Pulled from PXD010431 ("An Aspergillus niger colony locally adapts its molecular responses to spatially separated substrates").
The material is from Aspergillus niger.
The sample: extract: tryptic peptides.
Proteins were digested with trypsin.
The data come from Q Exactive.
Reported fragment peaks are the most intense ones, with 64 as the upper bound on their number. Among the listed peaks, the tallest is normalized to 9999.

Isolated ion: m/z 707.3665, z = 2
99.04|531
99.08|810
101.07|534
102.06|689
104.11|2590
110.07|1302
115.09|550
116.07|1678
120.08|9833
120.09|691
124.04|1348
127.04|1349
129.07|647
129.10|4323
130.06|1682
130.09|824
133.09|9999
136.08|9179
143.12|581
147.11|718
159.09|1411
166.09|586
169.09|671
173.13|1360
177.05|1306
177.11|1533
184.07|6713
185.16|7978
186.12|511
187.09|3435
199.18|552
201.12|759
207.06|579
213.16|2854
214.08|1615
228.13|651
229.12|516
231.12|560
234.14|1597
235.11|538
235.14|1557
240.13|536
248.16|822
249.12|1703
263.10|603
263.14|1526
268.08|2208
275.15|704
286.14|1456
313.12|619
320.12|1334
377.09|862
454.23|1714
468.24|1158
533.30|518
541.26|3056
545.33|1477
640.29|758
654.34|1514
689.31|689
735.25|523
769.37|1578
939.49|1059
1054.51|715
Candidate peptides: {"VLFDGIDISGYSK": 0.99}
PTMs: none
Chemical formula: C65H100N14O21
Calculated monoisotopic mass: 1412.7187 Da
Explained intensity: 43%
Backbone bonds with an ion: 8 of 12
Identified fragments:
- imm. F, 120.08
- y1-H2O, 129.10
- y1-NH3, 130.09
- imm. Y, 136.08
- y1, 147.11
- a2, 185.16
- b2, 213.16
- y2, 234.14
- int. DGI, 286.14
- int. FDG, 320.12
- y4, 454.23
- y5, 541.26
- y6, 654.34
- y7, 769.37
- y10, 1054.51